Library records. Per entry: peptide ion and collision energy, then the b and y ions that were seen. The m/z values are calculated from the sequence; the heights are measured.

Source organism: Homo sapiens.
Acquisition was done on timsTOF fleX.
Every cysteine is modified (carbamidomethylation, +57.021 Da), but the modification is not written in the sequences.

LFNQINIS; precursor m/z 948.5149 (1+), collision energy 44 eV
(375.203, 733) <b3>
(503.261, 911) <b4>
(574.320, 1000) <y5>
(616.345, 842) <b5>
(688.362, 544) <y6>
(730.388, 792) <b6>
(835.431, 238) <y7>
(843.472, 921) <b7>

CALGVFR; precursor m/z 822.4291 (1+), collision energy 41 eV
(232.075, 891) <b2>
(402.181, 1000) <b4>
(501.249, 794) <b5>
(591.361, 466) <y5>
(648.317, 507) <b6>

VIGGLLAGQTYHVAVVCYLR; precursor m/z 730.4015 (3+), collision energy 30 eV
(213.160, 260) <b2>
(270.181, 378) <b3>
(440.287, 389) <b5>
(553.371, 432) <b6>
(710.365, 157) <y5>
(783.398, 703) <y13²⁺>
(809.434, 254) <y6>
(818.917, 557) <y14²⁺>
(875.459, 1000) <y15²⁺>
(880.471, 308) <y7>
(960.512, 303) <y17²⁺>
(989.022, 384) <y18²⁺>

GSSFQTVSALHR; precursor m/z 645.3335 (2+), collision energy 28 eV
(232.093, 120) <b3>
(312.178, 239) <y2>
(425.262, 259) <y3>
(496.299, 275) <y4>
(507.220, 315) <b5>
(583.331, 474) <y5>
(608.267, 478) <b6>
(682.399, 785) <y6>
(707.336, 259) <b7>
(783.447, 1000) <y7>
(794.368, 311) <b8>
(865.405, 147) <b9>
(911.506, 669) <y8>
(978.489, 199) <b10>
(1058.574, 255) <y9>
(1115.548, 227) <b11>
(1145.606, 263) <y10>

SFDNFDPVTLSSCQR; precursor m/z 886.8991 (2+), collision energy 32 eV
(235.108, 576) <b2>
(303.178, 384) <y2>
(463.208, 483) <y3>
(464.178, 490) <b4>
(550.240, 464) <y4>
(611.246, 338) <b5>
(637.272, 583) <y5>
(726.273, 397) <b6>
(750.356, 371) <y6>
(851.404, 1000) <y7>
(922.394, 464) <b8>
(1023.442, 530) <b9>
(1047.525, 576) <y9>
(1136.526, 411) <b10>
(1162.552, 271) <y10>
(1309.620, 377) <y11>

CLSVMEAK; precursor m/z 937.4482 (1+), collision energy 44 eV
(274.122, 373) <b2>
(347.193, 867) <y3>
(361.154, 800) <b3>
(460.222, 933) <b4>
(478.233, 1000) <y4>
(577.301, 280) <y5>
(664.333, 894) <y6>
(720.305, 894) <b6>
(791.343, 773) <b7>

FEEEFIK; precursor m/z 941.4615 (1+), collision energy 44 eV
(260.197, 276) <y2>
(277.118, 267) <b2>
(406.161, 386) <b3>
(535.203, 1000) <b4>
(682.272, 162) <b5>
(795.356, 286) <b6>

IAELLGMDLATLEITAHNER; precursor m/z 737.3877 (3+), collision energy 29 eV
(314.171, 574) <b3>
(418.204, 311) <y3>
(427.255, 959) <b4>
(540.339, 365) <b5>
(555.263, 378) <y4>
(597.361, 426) <b6>
(626.300, 74) <y5>
(627.826, 743) <y11²⁺>
(684.367, 223) <y12²⁺>
(727.348, 399) <y6>
(728.401, 277) <b7>
(741.881, 385) <y13²⁺>
(807.401, 736) <y14²⁺>
(835.912, 946) <y15²⁺>
(840.432, 250) <y7>
(843.428, 318) <b8>
(892.454, 716) <y16²⁺>
(948.996, 399) <y17²⁺>
(969.475, 399) <y8>
(1013.517, 1000) <y18²⁺>
(1049.036, 426) <y19²⁺>
(1128.597, 419) <b11>
(1254.644, 142) <y11>

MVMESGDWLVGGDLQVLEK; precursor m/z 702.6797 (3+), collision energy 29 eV
(529.298, 921) <y10²⁺>
(585.840, 1000) <y11²⁺>
(616.366, 667) <y5>
(635.253, 325) <b6>
(750.280, 439) <b7>
(844.477, 474) <y7>
(901.499, 903) <y8>
(936.359, 728) <b8>
(938.461, 491) <y17²⁺>
(958.520, 465) <y9>
(1057.589, 860) <y10>
(1170.673, 88) <y11>